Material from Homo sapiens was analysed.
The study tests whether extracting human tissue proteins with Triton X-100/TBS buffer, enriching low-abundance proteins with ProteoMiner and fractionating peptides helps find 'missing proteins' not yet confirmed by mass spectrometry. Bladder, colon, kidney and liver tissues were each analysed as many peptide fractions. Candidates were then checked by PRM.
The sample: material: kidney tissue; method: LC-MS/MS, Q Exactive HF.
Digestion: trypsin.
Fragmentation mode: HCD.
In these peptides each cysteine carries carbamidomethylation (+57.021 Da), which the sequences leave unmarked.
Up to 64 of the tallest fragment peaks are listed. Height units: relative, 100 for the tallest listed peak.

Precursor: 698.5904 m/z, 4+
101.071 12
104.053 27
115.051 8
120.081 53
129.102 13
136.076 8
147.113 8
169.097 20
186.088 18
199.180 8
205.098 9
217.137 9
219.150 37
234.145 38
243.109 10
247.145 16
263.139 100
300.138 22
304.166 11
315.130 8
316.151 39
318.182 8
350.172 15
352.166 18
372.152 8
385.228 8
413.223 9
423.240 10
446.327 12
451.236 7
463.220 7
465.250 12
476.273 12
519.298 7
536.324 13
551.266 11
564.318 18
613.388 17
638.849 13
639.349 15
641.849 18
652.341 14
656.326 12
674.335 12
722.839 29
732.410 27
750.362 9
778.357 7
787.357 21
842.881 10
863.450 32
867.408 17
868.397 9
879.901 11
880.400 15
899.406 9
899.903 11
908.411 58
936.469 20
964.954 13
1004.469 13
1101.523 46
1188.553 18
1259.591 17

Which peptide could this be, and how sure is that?
VFGFLPAMIGGQEGQASPHFEDLESK (confident)

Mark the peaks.
imm. Q (101.071); imm. M (104.053); internal GG (115.051); imm. F (120.081); y1-H2O (129.102); y1 (147.113); internal PA (169.097); internal GQ (186.088); internal FG (205.098); a2 (219.150); y2 (234.145); internal GGQ (243.109); b2 (247.145); internal PAM (300.138); b3 (304.166); internal GQE (315.130); internal GFL (318.182); internal FGF (352.166); internal GGQE (372.152); internal LPAM (413.223); a4 (423.240); b4 (451.236); y12(3+) (463.220); internal FGFL (465.250); y4 (476.273); a5 (536.324); y9(2+) (551.266); b5 (564.318); y13(2+) (722.839); b7 (732.410); y14-H2O(2+) (778.357); y14(2+) (787.357); y15-NH3(2+) (842.881); b8 (863.450); y7 (867.408); y16(2+) (879.901); y16(2+) M+1 (880.400); y17-H2O(2+) (899.406); y17-NH3(2+) (899.903); y17(2+) (908.411); y18(2+) (964.954); y8 (1004.469); y9 (1101.523); y10 (1188.553); y11 (1259.591)

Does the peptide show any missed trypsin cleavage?
No, none.

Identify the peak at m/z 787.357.
m/z 787.357 is assigned as y14(2+), that is, the last 14 residues (EGQASPHFEDLESK), charge 2+.

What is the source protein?
Unconventional myosin-VIIb (MYO7B, Q6PIF6), residues 918 to 943.

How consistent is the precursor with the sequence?
Calculated m/z 698.5904 implies an error of +0.1 ppm.